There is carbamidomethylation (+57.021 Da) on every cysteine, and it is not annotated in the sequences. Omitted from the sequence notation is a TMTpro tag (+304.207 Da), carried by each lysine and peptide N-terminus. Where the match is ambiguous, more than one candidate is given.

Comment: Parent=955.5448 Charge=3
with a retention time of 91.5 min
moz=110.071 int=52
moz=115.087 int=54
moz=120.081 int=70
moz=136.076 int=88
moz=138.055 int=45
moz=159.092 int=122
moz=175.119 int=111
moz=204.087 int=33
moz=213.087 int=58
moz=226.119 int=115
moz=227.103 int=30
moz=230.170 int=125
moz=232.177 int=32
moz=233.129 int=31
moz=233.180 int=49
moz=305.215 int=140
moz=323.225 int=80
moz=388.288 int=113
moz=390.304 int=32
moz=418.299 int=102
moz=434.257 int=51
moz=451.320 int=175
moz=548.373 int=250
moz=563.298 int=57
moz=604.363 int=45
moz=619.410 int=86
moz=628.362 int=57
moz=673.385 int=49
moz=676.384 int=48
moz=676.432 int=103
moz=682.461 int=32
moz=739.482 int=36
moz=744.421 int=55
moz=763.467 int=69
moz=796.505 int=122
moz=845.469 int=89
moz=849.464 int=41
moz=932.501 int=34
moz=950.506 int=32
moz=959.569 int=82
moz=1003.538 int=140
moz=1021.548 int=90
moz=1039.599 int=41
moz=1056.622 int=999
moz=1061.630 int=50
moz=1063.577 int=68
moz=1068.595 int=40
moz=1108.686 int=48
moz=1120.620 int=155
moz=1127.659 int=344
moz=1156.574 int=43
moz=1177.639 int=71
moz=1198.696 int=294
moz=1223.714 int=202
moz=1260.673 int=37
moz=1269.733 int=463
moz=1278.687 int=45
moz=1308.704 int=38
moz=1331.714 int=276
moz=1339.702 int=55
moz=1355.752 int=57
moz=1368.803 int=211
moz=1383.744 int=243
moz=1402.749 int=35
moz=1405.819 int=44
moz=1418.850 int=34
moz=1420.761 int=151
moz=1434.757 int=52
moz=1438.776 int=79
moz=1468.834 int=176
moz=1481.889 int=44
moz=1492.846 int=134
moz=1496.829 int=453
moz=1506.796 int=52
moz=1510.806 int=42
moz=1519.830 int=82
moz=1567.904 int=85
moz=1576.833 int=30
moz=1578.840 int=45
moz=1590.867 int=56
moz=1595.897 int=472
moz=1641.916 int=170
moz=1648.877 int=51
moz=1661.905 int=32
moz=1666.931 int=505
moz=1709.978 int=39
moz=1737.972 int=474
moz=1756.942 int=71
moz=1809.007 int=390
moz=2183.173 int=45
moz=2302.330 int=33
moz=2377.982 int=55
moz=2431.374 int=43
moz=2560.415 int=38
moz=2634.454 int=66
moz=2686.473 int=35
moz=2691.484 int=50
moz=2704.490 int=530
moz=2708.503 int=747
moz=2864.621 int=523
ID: EELKDCLVAAAPYGGPIALLR
Chance of being right: 99%
Alternative assignments: n/a
Elemental formula: C117[13C]14H216N28[15N]4O36S
Precursor mass error: -0.0 ppm
Bonds covered: 16 of 20
Protein match: Vacuolar protein sorting-associated protein 16 homolog (Vps16, A6HQ90)
Precursor neutral mass: 2863.613 Da
Order not shown by the fragments: P16-L20
Peak annotations: 136.08 [Imm-Y]; 175.12 [y1]; 305.22 [intact tag]; 434.26 [b1]; 563.30 [b2]; 676.38 [b3]; 682.46 [y6]; 739.48 [y7]; 796.51 [y8]; 959.57 [y9]; 1039.60 [y10-NH3]; 1056.62 [y10]; 1063.58 [b14++]; 1108.69 [b4]; 1127.66 [y11]; 1198.70 [y12]; 1223.71 [b5]; 1269.73 [y13]; 1355.75 [a6]; 1368.80 [y14]; 1383.74 [b6]; 1468.83 [a7]; 1481.89 [y15]; 1496.83 [b7]; 1567.90 [a8]; 1595.90 [b8]; 1641.92 [y16]; 1666.93 [b9]; 1709.98 [a10]; 1737.97 [b10]; 1756.94 [y17]; 1809.01 [b11]; 2183.17 [b15]; 2302.33 [y19]; 2431.37 [y20]; 2560.42 [b19-NH3]; 2864.62 [p]

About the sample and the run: Species of origin: Rattus norvegicus. Recorded for this sample: material: hippocampus; time: young adult (8 weeks old at start); tmt mix: ethanol gavage and water gavage rats; fraction: 11. The proteins had been digested by trypsin. The instrument in this experiment was Q Exactive HF.